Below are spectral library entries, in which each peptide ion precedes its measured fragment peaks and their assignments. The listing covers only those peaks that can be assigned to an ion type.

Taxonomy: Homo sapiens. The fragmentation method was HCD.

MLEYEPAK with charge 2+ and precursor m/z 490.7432
129.10	20	y1-H2O
130.09	17	y1-NH3
136.08	15	imm Y
141.10	6	int. PA-CO
147.11	22	y1
169.10	13	int. PA
200.14	4	y2-H2O
201.12	3	y2-NH3
215.14	5	int. LE-CO
217.14	98	a2
227.10	2	int. EP
243.13	7	int. LE
245.13	17	b2
265.12	4	int. EY-CO
293.11	4	int. EY
297.19	5	y3-H2O
315.20	100	y3
374.18	5	b3
426.23	16	y4-H2O
444.25	4	y4
607.31	26	y5
718.35	14	y6-H2O
736.35	58	y6
849.44	36	y7
Probability correct: 99%

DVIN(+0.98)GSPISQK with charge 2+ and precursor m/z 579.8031
129.10	14	y1-H2O
130.09	4	y1-NH3
147.11	8	y1
183.15	8	int. PI-CO
185.17	26	int. VI-CO
187.11	100	a2
211.14	4	int. PI
213.16	6	int. VI
215.10	35	b2
216.10	4	int. SQ
257.16	4	y2-H2O
258.15	7	y2-NH3
260.09	4	int. N(+0.98)GS
275.17	5	y2
280.17	3	int. SPI-H2O
298.18	5	int. SPI
345.18	3	y3-NH3
357.14	4	int. N(+0.98)GSP
362.20	29	y3
426.23	4	int. PISQ
555.31	3	y5-NH3
572.34	28	y5
659.38	5	y6
716.40	11	y7
813.41	7	y8-H2O
814.40	5	y8-NH3
831.42	56	y8
944.51	9	y9
Probability correct: 99%